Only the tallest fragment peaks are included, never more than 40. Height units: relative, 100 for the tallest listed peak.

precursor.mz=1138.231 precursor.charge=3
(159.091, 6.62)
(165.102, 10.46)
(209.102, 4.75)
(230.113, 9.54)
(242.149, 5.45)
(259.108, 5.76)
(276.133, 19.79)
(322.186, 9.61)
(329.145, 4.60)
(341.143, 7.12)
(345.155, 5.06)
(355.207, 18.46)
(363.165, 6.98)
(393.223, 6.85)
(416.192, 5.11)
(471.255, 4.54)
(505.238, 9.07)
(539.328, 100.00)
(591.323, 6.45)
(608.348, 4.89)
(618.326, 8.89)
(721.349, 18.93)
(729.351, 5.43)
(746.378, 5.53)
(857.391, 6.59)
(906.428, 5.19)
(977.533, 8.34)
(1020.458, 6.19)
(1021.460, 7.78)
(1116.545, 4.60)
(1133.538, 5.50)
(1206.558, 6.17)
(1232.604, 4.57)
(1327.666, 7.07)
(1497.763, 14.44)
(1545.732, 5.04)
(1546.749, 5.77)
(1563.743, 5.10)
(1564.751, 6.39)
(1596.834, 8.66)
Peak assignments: y3 +HAK (355.207), y5 +AI (539.328), y14 (1563.743), b2 +FQ (276.133), b3 +S (363.165), b5 +AA (505.238), b6 +I (618.326), b8 +GA (746.378), y14-18 (1545.732), b2-17 (259.108), b3-18 (345.155), b4-18 (416.192), b8-17 (729.351), int HA (209.102), int SAA (230.113), int LQ (242.149), int AIH (322.186), int QEA (329.145), int AIHA (393.223), y14+i (1564.751)
Peptide: FQSAAIGALQEASEAYLVGLFEDTNLC[+31.9898]AIHAK (unlikely)
Precursor neutral mass: 3411.671 Da

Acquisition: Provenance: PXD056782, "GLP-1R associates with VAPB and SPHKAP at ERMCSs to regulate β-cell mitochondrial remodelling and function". The analysed material came from Rattus norvegicus. Experimental condition: material: beta cell line (insulinoma cells); extract: anti-FLAG co-immunoprecipitate, on-bead tryptic digest. The protease here was trypsin. Spectra from Q Exactive, fragmentation method HCD.